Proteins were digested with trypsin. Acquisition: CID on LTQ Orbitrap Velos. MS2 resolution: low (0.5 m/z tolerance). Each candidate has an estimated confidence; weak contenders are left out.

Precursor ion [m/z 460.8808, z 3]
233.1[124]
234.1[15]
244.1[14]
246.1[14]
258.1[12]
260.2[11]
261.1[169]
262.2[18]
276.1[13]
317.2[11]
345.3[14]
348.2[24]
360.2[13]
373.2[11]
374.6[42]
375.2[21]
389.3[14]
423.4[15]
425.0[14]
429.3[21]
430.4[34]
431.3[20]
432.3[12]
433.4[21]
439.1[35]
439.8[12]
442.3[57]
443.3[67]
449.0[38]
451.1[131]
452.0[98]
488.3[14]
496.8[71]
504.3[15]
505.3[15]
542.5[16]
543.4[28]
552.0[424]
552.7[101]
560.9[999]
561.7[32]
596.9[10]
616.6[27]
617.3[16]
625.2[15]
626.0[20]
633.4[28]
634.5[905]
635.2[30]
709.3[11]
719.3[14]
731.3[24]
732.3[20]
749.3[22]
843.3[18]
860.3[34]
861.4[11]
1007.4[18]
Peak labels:
m/z 496.8: y8 2+
m/z 634.5: y10 2+
m/z 233.1: a2
m/z 261.1: y2 or b2
m/z 552.0: b9-H2O 2+ or y9-H2O 2+
m/z 560.9: y9 2+ or b9 2+
Interpretation: IFQDEDKEDNK - confident
PTMs: none
Theoretical neutral mass: 1379.6205 Da
Bonds covered: 2 of 10
Observed mass: 1379.621 Da
Order taken from the database: F2-Q3, D4-K11